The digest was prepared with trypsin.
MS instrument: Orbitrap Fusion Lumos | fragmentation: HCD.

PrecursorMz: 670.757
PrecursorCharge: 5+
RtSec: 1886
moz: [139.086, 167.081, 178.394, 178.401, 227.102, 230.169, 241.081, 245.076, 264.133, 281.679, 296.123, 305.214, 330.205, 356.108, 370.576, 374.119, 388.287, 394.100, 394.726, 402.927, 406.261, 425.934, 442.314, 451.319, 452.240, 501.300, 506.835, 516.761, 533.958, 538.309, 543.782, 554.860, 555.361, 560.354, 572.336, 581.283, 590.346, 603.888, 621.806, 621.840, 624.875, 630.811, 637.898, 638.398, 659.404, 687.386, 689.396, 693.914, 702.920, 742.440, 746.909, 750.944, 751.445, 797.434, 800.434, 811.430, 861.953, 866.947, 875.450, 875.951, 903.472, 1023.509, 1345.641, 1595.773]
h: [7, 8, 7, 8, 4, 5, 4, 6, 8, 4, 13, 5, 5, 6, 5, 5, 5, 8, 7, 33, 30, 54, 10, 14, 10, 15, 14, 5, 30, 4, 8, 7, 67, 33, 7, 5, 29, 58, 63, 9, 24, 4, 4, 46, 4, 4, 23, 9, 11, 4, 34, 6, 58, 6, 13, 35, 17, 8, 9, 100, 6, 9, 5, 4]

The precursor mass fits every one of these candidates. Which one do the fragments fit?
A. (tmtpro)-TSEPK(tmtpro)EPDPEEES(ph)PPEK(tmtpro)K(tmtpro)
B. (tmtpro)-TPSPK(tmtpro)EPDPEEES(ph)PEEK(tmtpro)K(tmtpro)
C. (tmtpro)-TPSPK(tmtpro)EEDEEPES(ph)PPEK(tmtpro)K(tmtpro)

Option C. Matching b and y ions: 11 for A, 8 for B and 17 for C.

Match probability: 99%
Marked peaks:
* 451.319 = y1
* 442.314 = y2++
* 506.835 = y3++
* 555.361 = y4++
* 370.576 = y4+++
* 603.888 = y5++
* 402.927 = y5+++
* 800.434 = y8++
* 533.958 = y8+++
* 406.261 = b1
* 590.346 = b3
* 560.354 = b5++
* 624.875 = b6++
* 689.396 = b7++
* 746.909 = b8++
* 811.430 = b9++
* 875.951 = b10++
* 638.398 = y6-H3PO4++
* 702.920 = y7-H3PO4++
* 751.445 = y8-H3PO4++
* 572.336 = b3-H2O
* 866.947 = b10-H2O++
* 1023.509 = b13-H3PO4++
* 227.102 = internal EP
* 245.076 = internal ED
* 356.108 = internal EED-H2O
* 374.119 = internal EED
* 394.100 = internal PES(ph)
* 659.404 = internal PK(tmtpro)E
* 903.472 = internal PK(tmtpro)EED
* 305.214 = tag ion